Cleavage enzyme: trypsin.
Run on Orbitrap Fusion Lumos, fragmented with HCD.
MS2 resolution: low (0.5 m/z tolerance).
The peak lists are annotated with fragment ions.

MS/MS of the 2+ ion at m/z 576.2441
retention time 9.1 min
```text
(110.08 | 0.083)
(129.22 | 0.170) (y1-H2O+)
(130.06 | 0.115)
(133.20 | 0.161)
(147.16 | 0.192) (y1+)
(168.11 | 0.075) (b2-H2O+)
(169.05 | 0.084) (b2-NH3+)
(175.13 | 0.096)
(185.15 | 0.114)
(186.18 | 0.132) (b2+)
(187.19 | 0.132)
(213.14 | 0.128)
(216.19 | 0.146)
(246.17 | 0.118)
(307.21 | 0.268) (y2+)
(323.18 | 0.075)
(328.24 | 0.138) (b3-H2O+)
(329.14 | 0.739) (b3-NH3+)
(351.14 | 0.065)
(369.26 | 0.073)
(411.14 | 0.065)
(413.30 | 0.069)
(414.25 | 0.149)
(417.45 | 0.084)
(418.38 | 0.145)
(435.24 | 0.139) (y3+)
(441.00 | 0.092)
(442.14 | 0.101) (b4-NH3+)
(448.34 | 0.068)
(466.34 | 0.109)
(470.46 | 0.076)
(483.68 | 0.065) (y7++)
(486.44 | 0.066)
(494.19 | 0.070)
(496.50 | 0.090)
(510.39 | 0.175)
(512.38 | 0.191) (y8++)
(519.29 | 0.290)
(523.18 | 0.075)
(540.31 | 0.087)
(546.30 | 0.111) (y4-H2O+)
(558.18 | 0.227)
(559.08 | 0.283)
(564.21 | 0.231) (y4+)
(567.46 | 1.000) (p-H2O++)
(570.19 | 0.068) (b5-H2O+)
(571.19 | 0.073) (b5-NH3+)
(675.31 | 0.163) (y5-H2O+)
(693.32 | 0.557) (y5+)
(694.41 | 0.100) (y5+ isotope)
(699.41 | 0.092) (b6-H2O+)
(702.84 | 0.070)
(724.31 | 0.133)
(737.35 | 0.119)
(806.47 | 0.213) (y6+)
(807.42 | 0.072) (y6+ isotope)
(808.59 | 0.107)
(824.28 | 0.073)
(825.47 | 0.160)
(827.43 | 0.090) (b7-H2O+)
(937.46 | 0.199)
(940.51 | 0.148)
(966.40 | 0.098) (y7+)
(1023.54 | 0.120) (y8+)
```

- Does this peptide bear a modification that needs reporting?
  Yes, the following: carbamidomethylation on C3 and carbamidomethylation on C8.

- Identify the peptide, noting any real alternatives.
  QGC(cam)IEEQC(cam)K - 0.99

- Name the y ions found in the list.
  y1, y2, y3, y4, y5, y6, y7 and y8.

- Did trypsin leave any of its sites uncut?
  Missed sites: 0.